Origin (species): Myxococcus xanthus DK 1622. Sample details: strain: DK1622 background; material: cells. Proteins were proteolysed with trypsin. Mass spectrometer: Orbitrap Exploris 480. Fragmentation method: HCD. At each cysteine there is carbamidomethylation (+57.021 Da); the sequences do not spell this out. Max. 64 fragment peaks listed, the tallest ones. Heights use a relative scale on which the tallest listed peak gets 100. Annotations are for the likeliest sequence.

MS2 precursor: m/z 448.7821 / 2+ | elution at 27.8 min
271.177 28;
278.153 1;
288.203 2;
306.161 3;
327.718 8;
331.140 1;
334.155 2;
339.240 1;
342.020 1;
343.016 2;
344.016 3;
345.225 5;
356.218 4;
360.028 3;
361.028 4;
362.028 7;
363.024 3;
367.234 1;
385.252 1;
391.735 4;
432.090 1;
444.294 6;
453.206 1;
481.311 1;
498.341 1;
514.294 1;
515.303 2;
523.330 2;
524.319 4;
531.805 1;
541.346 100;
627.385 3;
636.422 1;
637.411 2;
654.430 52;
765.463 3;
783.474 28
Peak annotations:
288.203  y2
345.225  y3
444.294  y4
541.346  y5
271.177  y5²⁺
654.430  y6
327.718  y6²⁺
783.474  y7
356.218  b3
524.319  y5-NH3
765.463  y7-H2O
367.234  int. LPVG
Top hit: IELPVGLR, 99%
Theoretical neutral mass: 895.5491 Da
Precursor error: +0.6 ppm
Explained intensity: 82%
Cleavages seen: 6 of 7
Protein match: Aminopeptidase N (MXAN_5137, Q1D232)
Organism: Myxococcus xanthus
Residues whose order the peaks leave open: L7-R8